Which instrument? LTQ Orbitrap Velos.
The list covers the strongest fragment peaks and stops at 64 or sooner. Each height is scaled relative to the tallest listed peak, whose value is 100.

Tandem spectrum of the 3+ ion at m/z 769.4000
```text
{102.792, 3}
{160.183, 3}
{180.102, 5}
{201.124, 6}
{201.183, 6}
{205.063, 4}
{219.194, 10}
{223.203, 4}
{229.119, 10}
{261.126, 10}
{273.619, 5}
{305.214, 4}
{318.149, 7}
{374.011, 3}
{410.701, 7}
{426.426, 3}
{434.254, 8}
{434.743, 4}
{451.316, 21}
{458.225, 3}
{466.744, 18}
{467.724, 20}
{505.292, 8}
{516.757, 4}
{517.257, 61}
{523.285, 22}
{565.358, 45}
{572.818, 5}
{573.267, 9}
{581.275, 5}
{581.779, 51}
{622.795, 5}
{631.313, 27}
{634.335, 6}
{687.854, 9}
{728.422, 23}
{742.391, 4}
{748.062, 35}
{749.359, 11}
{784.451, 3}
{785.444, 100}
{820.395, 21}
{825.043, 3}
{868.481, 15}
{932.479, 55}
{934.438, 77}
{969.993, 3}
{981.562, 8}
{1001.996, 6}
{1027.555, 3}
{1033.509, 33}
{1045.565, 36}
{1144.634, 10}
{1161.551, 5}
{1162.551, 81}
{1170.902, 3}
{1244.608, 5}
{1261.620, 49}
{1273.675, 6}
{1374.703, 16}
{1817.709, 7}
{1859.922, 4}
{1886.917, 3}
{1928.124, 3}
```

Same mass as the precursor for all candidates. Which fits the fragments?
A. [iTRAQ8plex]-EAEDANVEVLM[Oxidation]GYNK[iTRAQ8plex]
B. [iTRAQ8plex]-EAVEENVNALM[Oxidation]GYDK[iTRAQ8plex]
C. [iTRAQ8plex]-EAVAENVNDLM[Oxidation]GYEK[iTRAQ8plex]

Option: A; peptide: [iTRAQ8plex]-EAEDANVEVLM[Oxidation]GYNK[iTRAQ8plex]. b and y ions with a match: 21 for A, 3 for B and 3 for C.

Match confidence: confident, 99%
Marked peaks: 201.124 (int(VE-CO)), 205.063 (int(M[Oxidation]G)), 229.119 (int(VE)), 261.126 (int(LM[Oxidation])), 305.214 (tag ion), 318.149 (int(LM[Oxidation]G)), 434.254 (b1), 434.743 (y5-CH4SO++), 451.316 (y1), 458.225 (y5-NH3++), 466.744 (y5++), 505.292 (b2), 523.285 (y6++), 565.358 (y2), 572.818 (y7++), 634.335 (b3), 728.422 (y3), 748.062 (p-CH4SO+++), 749.359 (b4), 785.444 (y4), 820.395 (b5), 868.481 (y5-CH4SO), 932.479 (y5), 934.438 (b6), 981.562 (y6-CH4SO), 1033.509 (b7), 1045.565 (y6), 1144.634 (y7), 1162.551 (b8), 1261.620 (b9), 1273.675 (y8), 1374.703 (b10)